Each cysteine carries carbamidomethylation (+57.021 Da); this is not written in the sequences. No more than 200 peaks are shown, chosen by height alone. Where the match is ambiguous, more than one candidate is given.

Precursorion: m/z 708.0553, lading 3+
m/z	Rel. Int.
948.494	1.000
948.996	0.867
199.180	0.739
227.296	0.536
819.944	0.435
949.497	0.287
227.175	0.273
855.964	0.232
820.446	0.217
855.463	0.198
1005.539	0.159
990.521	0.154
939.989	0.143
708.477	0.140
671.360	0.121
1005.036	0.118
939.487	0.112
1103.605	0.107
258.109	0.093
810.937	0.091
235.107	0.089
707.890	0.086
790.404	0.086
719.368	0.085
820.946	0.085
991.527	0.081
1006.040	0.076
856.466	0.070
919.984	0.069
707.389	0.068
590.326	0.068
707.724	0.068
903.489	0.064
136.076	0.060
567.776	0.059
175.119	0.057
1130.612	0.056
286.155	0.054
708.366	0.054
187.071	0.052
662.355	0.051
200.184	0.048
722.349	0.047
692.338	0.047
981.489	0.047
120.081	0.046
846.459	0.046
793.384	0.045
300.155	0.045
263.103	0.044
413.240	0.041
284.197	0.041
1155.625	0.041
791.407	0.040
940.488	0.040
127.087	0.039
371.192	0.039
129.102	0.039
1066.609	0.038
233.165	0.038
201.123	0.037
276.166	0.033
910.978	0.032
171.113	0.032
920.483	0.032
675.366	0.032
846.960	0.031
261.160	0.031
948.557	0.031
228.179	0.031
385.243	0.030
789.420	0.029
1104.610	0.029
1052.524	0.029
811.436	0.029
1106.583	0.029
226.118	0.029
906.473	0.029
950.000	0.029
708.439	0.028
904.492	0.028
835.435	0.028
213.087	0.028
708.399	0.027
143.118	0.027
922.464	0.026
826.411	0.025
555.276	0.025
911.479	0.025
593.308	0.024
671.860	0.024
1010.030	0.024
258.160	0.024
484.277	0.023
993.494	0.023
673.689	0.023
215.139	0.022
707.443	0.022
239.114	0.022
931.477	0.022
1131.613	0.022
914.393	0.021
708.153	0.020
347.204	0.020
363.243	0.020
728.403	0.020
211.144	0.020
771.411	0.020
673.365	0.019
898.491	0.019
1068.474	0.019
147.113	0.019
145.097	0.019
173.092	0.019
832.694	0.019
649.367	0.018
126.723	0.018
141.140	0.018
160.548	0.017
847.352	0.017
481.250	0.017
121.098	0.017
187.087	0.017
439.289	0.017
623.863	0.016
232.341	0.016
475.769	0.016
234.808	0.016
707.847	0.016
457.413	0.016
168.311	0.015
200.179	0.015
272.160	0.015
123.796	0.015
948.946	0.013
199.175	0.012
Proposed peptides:
* LLGEAPSLHTLSLAENSLTR - 0.99
Theoretical neutral mass: 2121.1430 Da
Mass error: +0.5 ppm
Matched intensity: 71%
Protein match: Transforming growth factor beta activator LRRC32 (LRRC32, Q14392)
Taxon: Homo sapiens
Precursor neutral mass: 2121.144 Da
Stretches of unproven order: S7-L8, H9-T10, N16-L18
Fragment annotation: y18^2 (948.494); y18^2 isotope (948.996); a2 (199.180); y15^2 (819.944); y18^2 2nd isotope (949.497); b2 (227.175); y16^2 isotope (855.964); y15^2 isotope (820.446); y16^2 (855.463); y19^2 isotope (1005.539); y9 (990.521); y18-17^2 (939.989); y12^2 (671.360); y19^2 (1005.036); y18-18^2 (939.487); y10 (1103.605); int(GEA) (258.109); y15-18^2 (810.937); y7 (790.404); y6 (719.368); y15^2 2nd isotope (820.946); y9 isotope (991.527); y19^2 2nd isotope (1006.040); y16^2 2nd isotope (856.466); y17^2 (919.984); y5 (590.326); y8 (903.489); y1 (175.119); int(GE) (187.071); y12-18^2 (662.355); a2 isotope (200.184); y16-18^2 (846.459); int(LGE) (300.155); b4 (413.240); b3 (284.197); y7 isotope (791.407); y18-17^2 isotope (940.488); int(LGEA) (371.192); int(SL) (201.123); y2 (276.166); y17-18^2 (910.978); int(LG) (171.113); y17^2 isotope (920.483); y16-18^2 isotope (846.960); b2 isotope (228.179); a4 (385.243); y10 isotope (1104.610); y15-18^2 isotope (811.436); y18^2 3rd isotope (950.000); y8 isotope (904.492); int(LG-28) (143.118); y17-18^2 isotope (911.479); y12^2 isotope (671.860); b5 (484.277); int(TL) (215.139); int(HT) (239.114); y14^2 (771.411); int(PSLHTL) (649.367); int(SLA) (272.160)
Probably co-isolated: DFLNQEGADPDSIEM(ox)VATR, charge 3, m/z 708.66; its peaks: b2 (263.103); y3 (347.204); y5 (593.308); y6 (722.349); y7 (835.435); y8 (922.464)

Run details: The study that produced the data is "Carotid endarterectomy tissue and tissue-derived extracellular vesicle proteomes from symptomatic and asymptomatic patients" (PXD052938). Species: Homo sapiens. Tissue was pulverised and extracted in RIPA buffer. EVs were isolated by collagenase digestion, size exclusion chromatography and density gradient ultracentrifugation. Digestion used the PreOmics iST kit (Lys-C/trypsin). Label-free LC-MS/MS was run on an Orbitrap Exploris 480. The digestion used trypsin. Instrument and fragmentation method: Orbitrap Exploris 480, HCD.